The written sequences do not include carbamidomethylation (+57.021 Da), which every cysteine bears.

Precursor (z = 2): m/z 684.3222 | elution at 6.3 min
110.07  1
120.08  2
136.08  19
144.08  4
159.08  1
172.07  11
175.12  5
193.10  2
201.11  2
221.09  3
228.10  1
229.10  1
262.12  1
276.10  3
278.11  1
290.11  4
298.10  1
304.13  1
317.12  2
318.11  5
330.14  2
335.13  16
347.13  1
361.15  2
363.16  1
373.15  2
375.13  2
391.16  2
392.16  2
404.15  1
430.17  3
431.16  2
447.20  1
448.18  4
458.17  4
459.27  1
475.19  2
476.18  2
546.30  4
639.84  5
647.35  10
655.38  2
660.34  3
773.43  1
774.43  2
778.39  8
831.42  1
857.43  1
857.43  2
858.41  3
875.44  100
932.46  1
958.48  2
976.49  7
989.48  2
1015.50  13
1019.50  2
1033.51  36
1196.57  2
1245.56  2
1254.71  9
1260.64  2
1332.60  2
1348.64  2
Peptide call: NGYGTPMTSNAVR
Estimated probability: 99%
Modified residues: none
Monoisotopic mass: 1366.6299 Da
Precursor error: -0.1 ppm
Matched intensity: 78%
Bond coverage: 9 of 12
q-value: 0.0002
Neutral mass: 1366.630 Da
Annotated peaks: 175.12 [y1] | 459.27 [y4] | 546.30 [y5] | 647.35 [y6] | 778.39 [y7] | 875.44 [y8] | 976.49 [y9] | 1033.51 [y10] | 1196.57 [y11] | 172.07 [b2] | 335.13 [b3] | 392.16 [b4] | 857.43 [y8-H2O] | 858.41 [y8-NH3] | 958.48 [y9-H2O] | 1015.50 [y10-H2O] | 317.12 [b3-H2O] | 318.11 [b3-NH3] | 375.13 [b4-NH3] | 475.19 [b5-H2O] | 476.18 [b5-NH3] | 144.08 [a2] | 159.08 [GT internal] | 193.10 [GY-CO internal] | 201.11 [PM-CO internal] | 221.09 [GY internal] | 229.10 [PM internal] | 278.11 [GYG internal] | 330.14 [TPM internal] | 136.08 [Imm-Y]

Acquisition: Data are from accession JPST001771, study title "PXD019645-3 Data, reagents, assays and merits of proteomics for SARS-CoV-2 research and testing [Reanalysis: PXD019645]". Cell lysates digested, peptides fractionated into many fractions (possibly stable isotope labelled), analysed by LC-MS/MS on an Orbitrap Fusion Lumos; reanalysed with MaxQuant. Experimental condition: material: cells. Enzymatic digestion was performed using trypsin. The mass spectrometer was Orbitrap Fusion Lumos.